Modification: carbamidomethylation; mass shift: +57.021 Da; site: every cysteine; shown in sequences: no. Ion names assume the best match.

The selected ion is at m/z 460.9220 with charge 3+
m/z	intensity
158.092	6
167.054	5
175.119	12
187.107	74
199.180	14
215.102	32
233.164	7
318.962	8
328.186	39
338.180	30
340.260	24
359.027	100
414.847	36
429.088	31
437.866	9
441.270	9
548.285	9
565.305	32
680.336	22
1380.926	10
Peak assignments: 175.12 [y1 +R]; 338.18 [y2 +Y]; 565.31 [y4 +NI]; 680.34 [y5 +D]; 215.10 [b2 +DV]; 328.19 [b3 +L]; 441.27 [b4 +L]; 158.09 [y1-NH3]; 548.29 [y4-NH3]; 187.11 [a2]
Best candidate: DVLLFIDNIYR
P(correct): 99%
PTMs: none | Molecular formula: C65H101N15O18 | Precursor mass error: -0.5 ppm | Intensity explained: 52% | Bonds covered: 7 of 10 | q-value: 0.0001 | Precursor neutral mass: 1379.744 Da

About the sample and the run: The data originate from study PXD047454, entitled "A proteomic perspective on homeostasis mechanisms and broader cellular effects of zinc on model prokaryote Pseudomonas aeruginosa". The sample was obtained from Pseudomonas aeruginosa PAO1. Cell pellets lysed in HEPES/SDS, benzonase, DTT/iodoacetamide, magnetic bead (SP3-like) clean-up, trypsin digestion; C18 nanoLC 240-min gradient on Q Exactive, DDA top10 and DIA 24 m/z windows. Recorded for this sample: material: cells; medium: M9 minimal medium; time: 16 h (mid-log phase). Digest: trypsin. The instrument was Q Exactive.